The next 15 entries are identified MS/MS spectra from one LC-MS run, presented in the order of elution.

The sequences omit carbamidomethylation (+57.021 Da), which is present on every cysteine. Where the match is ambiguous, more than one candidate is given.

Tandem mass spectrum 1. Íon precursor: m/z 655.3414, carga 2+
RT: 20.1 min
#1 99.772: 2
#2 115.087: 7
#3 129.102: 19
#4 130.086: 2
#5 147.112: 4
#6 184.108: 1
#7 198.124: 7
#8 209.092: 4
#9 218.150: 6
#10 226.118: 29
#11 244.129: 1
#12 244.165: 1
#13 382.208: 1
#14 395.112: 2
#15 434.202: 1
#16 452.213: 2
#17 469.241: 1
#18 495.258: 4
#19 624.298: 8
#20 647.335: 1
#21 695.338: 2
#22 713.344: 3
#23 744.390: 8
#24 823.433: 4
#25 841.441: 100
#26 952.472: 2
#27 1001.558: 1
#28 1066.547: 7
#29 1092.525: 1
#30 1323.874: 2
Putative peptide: DKPQPPSNVEAK [very high]
Precursor neutral mass: 1308.668 Da
Annotation:
y1-H2O+	129.10
y1-NH3+	130.09
y1+	147.11
y2+	218.15
b2-H2O+	226.12
b2+	244.13
b4-NH3+	452.21
b4+	469.24
int PPSNV	495.26
int PPSNVE	624.30
y6+	647.34
y7+	744.39
y8-H2O+	823.43
y8+	841.44
y9-NH3+	952.47
y10+	1066.55
b10+	1092.53

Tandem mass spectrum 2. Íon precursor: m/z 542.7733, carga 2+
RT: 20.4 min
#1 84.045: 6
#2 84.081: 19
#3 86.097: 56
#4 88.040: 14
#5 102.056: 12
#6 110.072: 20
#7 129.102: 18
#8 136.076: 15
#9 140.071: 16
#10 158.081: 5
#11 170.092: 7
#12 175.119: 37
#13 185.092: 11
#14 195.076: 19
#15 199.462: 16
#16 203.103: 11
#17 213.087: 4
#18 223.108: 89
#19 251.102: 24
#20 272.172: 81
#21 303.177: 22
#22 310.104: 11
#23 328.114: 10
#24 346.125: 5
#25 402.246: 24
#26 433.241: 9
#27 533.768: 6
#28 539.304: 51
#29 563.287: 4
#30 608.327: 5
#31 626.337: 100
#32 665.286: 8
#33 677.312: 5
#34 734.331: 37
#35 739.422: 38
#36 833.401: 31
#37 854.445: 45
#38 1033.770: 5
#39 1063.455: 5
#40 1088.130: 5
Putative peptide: ETDLSHVQR [very high]
From protein: Hemoglobinase (P09841) | Position in protein: 266-274 | Taxon: Schistosoma mansoni | Precursor neutral mass: 1083.532 Da
Annotation:
immonium E-H2O	84.05
immonium L/I	86.10
immonium D	88.04
a1+	102.06
immonium H	110.07
y1+	175.12
a2+	203.10
b2-H2O+	213.09
y2+	303.18
b3-H2O+	328.11
b3+	346.13
y3+	402.25
p-H2O++	533.77
y4+	539.30
y5-H2O+	608.33
y5+	626.34
b6-H2O+	665.29
y6+	739.42
y7+	854.45

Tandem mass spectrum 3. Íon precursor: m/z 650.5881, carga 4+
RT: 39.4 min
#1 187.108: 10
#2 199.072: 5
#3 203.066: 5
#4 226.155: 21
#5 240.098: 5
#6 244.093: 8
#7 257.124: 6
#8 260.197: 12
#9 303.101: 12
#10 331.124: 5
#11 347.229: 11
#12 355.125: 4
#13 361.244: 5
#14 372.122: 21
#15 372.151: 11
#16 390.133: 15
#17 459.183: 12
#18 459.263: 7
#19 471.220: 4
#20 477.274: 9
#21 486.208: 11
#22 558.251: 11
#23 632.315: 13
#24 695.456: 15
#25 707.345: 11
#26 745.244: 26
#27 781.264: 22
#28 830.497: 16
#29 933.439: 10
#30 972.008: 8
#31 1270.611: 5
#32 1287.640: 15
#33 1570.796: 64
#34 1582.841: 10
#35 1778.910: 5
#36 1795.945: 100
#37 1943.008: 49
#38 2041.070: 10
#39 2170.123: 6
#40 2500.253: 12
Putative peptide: VSDQQVFPKPSVPTRPEPSYANR [high]
From protein: Putative programmed cell death 6-interacting protein (A0A3Q0KIV9) | Position in protein: 709-731 | Taxon: Schistosoma mansoni | Precursor neutral mass: 2598.323 Da
Annotation:
b2+	187.11
int SD	203.07
int PK	226.16
int DQ	244.09
int QQ	257.12
int SDQ	331.12
int DQQ	372.15
int SDQQ	459.18
int DQQV	471.22
b5+	558.25
y6+	707.35
y8+	933.44
y17++	972.01
y11-NH3+	1270.61
y11+	1287.64
y14+	1570.80
y16-NH3+	1778.91
y16+	1795.95
y17+	1943.01
y19+	2170.12
y22+	2500.25

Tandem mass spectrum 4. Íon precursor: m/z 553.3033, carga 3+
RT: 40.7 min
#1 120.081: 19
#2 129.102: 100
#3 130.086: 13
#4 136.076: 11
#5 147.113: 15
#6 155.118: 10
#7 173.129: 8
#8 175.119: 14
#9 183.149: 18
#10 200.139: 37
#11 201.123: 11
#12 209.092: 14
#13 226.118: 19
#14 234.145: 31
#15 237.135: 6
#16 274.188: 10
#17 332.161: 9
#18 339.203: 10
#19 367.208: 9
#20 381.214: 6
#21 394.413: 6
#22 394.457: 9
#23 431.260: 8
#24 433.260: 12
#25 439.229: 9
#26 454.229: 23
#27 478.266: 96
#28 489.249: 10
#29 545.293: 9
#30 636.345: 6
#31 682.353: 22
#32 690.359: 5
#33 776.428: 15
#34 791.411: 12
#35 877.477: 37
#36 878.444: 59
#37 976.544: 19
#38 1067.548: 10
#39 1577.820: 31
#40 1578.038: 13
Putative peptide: DKSTIHVTANIPFSK [very high]
From protein: Large ribosomal subunit protein eL22 (G4LV42) | Position in protein: 69-83 | Taxon: Schistosoma mansoni | Precursor neutral mass: 1656.888 Da
Annotation:
immonium F	120.08
y1-H2O+	129.10
y1-NH3+	130.09
y1+	147.11
b2-H2O+	226.12
y2+	234.15
int PFS	332.16
y3+	381.21
int STIH	439.23
y4+	478.27
b5+	545.29
b6+	682.35
y7+	776.43
y8+	877.48
y9+	976.54
b10+	1067.55

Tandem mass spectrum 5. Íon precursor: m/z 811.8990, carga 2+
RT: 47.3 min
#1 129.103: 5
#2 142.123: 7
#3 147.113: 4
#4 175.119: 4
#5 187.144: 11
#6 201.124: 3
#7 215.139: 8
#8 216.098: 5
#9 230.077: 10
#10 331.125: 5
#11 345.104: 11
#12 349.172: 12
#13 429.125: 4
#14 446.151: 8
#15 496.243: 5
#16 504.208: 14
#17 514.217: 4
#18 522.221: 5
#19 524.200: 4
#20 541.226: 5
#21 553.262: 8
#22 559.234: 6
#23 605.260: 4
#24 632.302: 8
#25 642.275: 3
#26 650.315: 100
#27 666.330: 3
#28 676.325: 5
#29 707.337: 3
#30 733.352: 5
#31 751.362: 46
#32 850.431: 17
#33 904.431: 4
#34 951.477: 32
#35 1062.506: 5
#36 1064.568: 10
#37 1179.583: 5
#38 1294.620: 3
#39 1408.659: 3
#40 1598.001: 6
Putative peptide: ITNDDLTVTPGFSDK [very high]
From protein: Choline transporter-like protein (A0A5K4F551) | Position in protein: 399-413 | Taxon: Schistosoma mansoni | Precursor neutral mass: 1621.783 Da
Annotation:
y1-H2O+	129.10
y1+	147.11
a2+	187.14
int TV	201.12
b2+	215.14
int TN	216.10
int ND	230.08
int TND	331.13
int NDD	345.10
y3+	349.17
int TNDD	446.15
y4+	496.24
int PGFSD	504.21
b5-H2O+	541.23
y5+	553.26
b5+	559.23
y6-H2O+	632.30
y6+	650.32
y7-H2O+	733.35
y7+	751.36
y8+	850.43
y9+	951.48
y10+	1064.57
y11+	1179.58
y12+	1294.62
y13+	1408.66

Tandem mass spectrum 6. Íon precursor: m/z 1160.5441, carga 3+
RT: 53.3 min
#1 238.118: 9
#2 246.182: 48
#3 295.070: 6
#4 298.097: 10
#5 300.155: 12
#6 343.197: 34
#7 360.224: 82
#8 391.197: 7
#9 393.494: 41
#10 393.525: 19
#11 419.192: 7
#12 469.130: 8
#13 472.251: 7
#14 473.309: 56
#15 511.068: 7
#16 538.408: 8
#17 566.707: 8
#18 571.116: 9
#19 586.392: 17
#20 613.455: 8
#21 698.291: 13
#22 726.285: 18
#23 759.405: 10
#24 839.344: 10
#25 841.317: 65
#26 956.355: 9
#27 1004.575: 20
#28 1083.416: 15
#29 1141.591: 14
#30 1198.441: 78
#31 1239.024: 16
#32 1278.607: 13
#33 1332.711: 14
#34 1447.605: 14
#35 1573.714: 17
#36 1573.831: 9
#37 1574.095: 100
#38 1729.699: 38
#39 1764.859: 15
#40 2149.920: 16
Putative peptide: ADIECHDNQDGTCLVTYRPTEPGTYIINVK [high]
Precursor neutral mass: 3478.610 Da
Annotation:
y2+	246.18
int CH	298.10
b3+	300.16
y3-NH3+	343.20
y3+	360.22
int PGTY	419.19
y4+	473.31
y5+	586.39
a6+	698.29
b6+	726.29
b7+	841.32
y9+	1004.58
b9+	1083.42
y20++	1141.59
b10+	1198.44
b25++	1447.61

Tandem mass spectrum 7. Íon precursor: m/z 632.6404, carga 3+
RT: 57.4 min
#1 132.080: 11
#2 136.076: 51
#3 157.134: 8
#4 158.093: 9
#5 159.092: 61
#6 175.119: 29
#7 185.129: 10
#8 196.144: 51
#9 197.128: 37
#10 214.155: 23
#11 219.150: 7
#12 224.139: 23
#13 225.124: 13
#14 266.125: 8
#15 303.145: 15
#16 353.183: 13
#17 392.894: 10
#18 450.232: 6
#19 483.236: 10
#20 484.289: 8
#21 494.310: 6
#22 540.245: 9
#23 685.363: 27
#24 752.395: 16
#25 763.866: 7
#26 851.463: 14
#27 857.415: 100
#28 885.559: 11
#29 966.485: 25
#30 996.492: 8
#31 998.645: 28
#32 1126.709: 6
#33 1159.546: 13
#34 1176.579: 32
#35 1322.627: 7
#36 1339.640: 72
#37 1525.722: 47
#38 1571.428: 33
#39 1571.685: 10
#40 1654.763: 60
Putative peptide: QLEWYYRPFYSSTR [very high]
Precursor neutral mass: 1894.899 Da
Annotation:
immonium Y	136.08
y1-NH3+	158.09
immonium W	159.09
y1+	175.12
a2+	214.16
b2-H2O+	224.14
b2-NH3+	225.12
b3-H2O+	353.18
y4+	450.23
int YYR	483.24
b4-NH3+	540.25
y7+	857.42
y8-NH3+	996.49
y9-NH3+	1159.55
y9+	1176.58
y10-NH3+	1322.63
y10+	1339.64
y11+	1525.72
y12+	1654.76

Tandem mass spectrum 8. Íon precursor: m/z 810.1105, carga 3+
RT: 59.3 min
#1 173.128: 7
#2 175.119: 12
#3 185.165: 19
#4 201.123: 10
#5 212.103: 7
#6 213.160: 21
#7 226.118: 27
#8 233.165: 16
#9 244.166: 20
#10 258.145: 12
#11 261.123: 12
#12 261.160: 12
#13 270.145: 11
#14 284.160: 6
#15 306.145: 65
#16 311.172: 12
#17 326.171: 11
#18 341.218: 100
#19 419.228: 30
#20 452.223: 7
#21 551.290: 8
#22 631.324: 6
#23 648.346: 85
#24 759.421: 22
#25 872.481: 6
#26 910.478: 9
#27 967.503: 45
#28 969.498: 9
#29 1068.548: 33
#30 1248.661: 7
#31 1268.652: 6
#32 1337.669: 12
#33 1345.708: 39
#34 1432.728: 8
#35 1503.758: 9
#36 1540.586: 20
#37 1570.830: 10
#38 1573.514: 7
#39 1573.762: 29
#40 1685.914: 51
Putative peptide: SAFLVPQPEVIDVQHSQIVPPK [high]
From protein: AIRS_C domain-containing protein (A0A5K4EIR5) | Position in protein: 266-287 | Taxon: Schistosoma mansoni | Precursor neutral mass: 2427.310 Da
Annotation:
y2+	244.17
b3+	306.15
int PEV	326.17
y3+	341.22
b4+	419.23
b9+	969.50
y15+	1685.91
Probably co-isolated: MDNGLIGSHAYSLTGVYPVNYR/3 at m/z 809.73, with y1+ 175.12, y3+ 452.22, y4+ 551.29, y5+ 648.35, y7+ 910.48, y8+ 967.50, y9+ 1068.55

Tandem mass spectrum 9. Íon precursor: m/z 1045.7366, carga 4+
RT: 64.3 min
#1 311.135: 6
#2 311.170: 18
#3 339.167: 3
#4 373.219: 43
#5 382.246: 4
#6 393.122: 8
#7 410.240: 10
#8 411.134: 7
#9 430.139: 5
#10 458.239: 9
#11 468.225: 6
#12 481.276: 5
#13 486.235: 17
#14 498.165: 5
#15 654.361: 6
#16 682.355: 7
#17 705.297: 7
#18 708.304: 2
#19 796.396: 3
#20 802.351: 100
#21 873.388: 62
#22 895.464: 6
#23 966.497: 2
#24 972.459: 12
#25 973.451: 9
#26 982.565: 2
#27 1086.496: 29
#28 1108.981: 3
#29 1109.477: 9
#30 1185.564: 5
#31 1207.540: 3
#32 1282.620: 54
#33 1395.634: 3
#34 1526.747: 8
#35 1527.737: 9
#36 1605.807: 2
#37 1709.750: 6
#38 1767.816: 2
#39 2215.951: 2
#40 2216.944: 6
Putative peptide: CSYSPIDDGLHHVEVTYDGAPVPGSPFPVNVAPGCDPTR [high]
Precursor neutral mass: 4178.917 Da
Annotation:
int PVN	311.17
int PGSP	339.17
y3+	373.22
b3-H2O+	393.12
int PVNV	410.24
b3+	411.13
int PGCD	430.14
int FPVN	458.24
int PVNVA	481.28
int PGSPF	486.24
b4+	498.17
int PFPVNV	654.36
y6+	705.30
b6+	708.30
y7+	802.35
y8+	873.39
y9+	972.46
y10+	1086.50
b20++	1108.98
y11+	1185.56
y12+	1282.62
y14+	1526.75
y29-H2O++	1527.74
b15+	1709.75
b20+	2216.94

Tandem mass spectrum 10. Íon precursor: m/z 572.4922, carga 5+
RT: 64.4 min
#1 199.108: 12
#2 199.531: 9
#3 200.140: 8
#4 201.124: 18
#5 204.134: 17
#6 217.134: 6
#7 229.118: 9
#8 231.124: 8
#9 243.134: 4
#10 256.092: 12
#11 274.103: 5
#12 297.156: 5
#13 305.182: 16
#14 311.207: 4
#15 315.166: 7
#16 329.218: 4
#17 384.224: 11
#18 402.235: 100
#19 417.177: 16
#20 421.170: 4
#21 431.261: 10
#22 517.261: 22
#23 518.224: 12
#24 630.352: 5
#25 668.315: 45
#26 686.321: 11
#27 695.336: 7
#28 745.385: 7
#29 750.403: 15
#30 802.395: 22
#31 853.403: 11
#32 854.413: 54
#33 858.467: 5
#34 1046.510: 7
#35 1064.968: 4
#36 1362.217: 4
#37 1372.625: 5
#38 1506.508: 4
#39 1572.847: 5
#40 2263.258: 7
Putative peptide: DSAFKHPAPTFGDLSKLPFGDLDPTGK [high]
Precursor neutral mass: 2857.425 Da
Annotation:
int PT	199.11
int LS	201.12
y2+	204.13
int DL	229.12
b3-H2O+	256.09
b3+	274.10
y3+	305.18
int LSK-H2O	311.21
int LSK	329.22
y4-H2O+	384.22
y4+	402.24
int PFGD	417.18
b4+	421.17
y5+	517.26
int PTFGD	518.22
y6+	630.35
b6-H2O+	668.32
b6+	686.32
y8+	802.40
b8+	854.41
y10+	1046.51

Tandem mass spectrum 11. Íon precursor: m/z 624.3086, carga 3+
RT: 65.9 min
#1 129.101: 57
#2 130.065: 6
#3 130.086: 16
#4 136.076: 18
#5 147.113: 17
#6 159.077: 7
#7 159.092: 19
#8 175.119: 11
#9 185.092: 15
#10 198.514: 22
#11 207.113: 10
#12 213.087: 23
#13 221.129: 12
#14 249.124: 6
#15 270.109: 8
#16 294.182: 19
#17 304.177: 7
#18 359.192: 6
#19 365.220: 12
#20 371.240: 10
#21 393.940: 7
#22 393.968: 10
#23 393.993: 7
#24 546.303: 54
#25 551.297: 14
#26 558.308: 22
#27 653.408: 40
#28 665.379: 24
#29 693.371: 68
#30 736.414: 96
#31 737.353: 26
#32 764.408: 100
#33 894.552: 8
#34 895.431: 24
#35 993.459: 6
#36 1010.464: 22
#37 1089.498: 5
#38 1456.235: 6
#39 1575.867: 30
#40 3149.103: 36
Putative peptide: FRLEFAPDGTGEWAFK [very high]
From protein: Fascin, putative (C4QKQ7) | Position in protein: 91-106 | Taxon: Schistosoma mansoni | Precursor neutral mass: 1869.904 Da
Annotation:
y1-H2O+	129.10
y1-NH3+	130.09
y1+	147.11
int GT	159.08
immonium W	159.09
int PD-CO	185.09
int PD	213.09
int PDG	270.11
y2+	294.18
b2+	304.18
y3+	365.22
b4+	546.30
y4+	551.30
a5+	665.38
b5+	693.37
a6+	736.41
b6+	764.41
y8+	895.43
y9+	1010.46
y10-H2O+	1089.50

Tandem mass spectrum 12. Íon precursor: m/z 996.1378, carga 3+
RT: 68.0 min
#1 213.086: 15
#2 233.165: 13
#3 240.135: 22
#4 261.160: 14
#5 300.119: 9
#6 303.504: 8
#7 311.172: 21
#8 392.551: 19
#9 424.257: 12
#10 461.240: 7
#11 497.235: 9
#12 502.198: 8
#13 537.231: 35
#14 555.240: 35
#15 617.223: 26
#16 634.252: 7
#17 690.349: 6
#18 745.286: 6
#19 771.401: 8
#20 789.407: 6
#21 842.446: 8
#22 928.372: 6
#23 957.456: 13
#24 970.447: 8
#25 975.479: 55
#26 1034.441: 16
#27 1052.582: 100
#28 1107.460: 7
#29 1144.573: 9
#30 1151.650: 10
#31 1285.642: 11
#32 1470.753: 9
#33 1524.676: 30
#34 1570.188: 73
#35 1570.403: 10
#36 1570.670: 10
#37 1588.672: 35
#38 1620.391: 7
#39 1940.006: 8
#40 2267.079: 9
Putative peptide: LFEATQVDAPAAAIPDSGPTPM[+15.9949]EQDQSAL [high]
From protein: Proteasome subunit alpha type (A0A5K4F0M9) | Position in protein: 235-263 | Taxon: Schistosoma mansoni | Precursor neutral mass: 2985.392 Da
Annotation:
a2+	233.17
int APA	240.14
b2+	261.16
int PDS	300.12
int APAA	311.17
int PAAAI	424.26
b4+	461.24
int PM[+15.9949]EQ	502.20
int PDSGPT	555.24
int PM[+15.9949]EQD	617.22
b6+	690.35
int PM[+15.9949]EQDQ	745.29
b7-H2O+	771.40
b7+	789.41
b9-H2O+	957.46
y9-CH4SO+	970.45
b9+	975.48
y9+	1034.44
b13+	1285.64
y15-CH4SO+	1524.68
y15-H2O+	1570.67
y15+	1588.67

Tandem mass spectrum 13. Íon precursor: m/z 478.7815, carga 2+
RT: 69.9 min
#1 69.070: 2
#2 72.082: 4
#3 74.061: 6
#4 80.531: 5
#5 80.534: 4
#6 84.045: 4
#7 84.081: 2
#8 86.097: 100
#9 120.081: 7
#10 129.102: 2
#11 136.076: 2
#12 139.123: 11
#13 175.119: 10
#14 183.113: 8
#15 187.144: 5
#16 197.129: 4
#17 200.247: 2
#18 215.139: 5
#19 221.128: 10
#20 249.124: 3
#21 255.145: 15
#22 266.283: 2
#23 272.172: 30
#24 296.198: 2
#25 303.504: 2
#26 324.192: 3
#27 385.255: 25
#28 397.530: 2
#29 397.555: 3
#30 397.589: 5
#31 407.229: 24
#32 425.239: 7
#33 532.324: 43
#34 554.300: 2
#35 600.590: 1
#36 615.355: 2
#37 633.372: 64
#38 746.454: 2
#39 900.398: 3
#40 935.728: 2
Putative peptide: [-17.0265]-QVITFIPR [very high]
From protein: Phosphatidylinositol-4,5-bisphosphate 4-phosphatase (A0A3Q0KD87) | Position in protein: 44-51 | Taxon: Schistosoma mansoni | Precursor neutral mass: 955.548 Da
Annotation:
immonium V	72.08
immonium T	74.06
a1+	84.05
immonium L/I	86.10
immonium F	120.08
y1+	175.12
a2+	183.11
int IT-CO	187.14
int IT-H2O	197.13
int IT	215.14
int TF-CO	221.13
int TF	249.12
y2-NH3+	255.15
y2+	272.17
a3+	296.20
b3+	324.19
y3+	385.26
b4-H2O+	407.23
b4+	425.24
y4+	532.32
b5-H2O+	554.30
y5-H2O+	615.36
y5+	633.37
y6+	746.45

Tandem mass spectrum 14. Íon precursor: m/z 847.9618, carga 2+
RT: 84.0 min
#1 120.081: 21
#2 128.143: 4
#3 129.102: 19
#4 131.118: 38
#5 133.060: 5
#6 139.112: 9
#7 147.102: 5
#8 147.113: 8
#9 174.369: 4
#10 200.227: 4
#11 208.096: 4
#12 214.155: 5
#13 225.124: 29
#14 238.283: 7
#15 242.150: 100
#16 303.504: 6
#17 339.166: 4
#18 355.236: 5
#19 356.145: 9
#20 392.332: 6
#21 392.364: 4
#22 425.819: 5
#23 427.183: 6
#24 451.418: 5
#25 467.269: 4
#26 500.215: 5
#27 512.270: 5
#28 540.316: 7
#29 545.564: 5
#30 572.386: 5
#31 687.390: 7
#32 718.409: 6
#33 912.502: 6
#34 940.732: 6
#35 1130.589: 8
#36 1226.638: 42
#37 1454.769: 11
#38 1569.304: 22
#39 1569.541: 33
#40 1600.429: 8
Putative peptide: IQLNPEEALFFFVK [high]
From protein: Putative gaba(A) receptor-associated protein (G4V6Z2) | Position in protein: 68-81 | Taxon: Schistosoma mansoni | Precursor neutral mass: 1693.909 Da
Annotation:
immonium F	120.08
y1-H2O+	129.10
y1+	147.11
a2+	214.16
b2-NH3+	225.12
b2+	242.15
b3+	355.24
int PEE	356.15
int PEEA	427.18
y4+	540.32
y5+	687.39
y10+	1226.64

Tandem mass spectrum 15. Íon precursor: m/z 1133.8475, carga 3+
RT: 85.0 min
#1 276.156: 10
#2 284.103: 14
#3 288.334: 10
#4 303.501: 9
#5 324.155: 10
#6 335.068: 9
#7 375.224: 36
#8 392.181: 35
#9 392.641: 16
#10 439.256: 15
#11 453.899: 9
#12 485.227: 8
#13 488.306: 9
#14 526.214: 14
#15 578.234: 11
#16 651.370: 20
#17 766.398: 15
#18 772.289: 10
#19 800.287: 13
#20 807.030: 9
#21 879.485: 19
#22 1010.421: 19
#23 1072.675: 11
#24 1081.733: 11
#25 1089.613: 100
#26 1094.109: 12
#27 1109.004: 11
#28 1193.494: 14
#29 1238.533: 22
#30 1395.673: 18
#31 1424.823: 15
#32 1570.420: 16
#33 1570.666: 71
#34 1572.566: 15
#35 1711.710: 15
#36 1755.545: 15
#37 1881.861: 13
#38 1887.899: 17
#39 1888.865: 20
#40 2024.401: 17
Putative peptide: DIYADCCVLTWNPPESDGGCPIIDYIVEK [high]
Precursor neutral mass: 3398.521 Da
Annotation:
y2+	276.16
int PPE	324.16
y3+	375.22
b3+	392.18
int PIID	439.26
y4+	488.31
int PPESD	526.21
y5+	651.37
y6+	766.40
y7+	879.49
y9+	1089.61
b10-H2O+	1193.49

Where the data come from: Organism(s): Schistosoma mansoni. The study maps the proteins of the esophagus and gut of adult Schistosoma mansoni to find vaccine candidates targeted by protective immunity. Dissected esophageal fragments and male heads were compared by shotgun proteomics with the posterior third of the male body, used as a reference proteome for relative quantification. The sample: material: esophageal fragment; time: adult, 45 days after mouse infection. Protein cleavage by trypsin.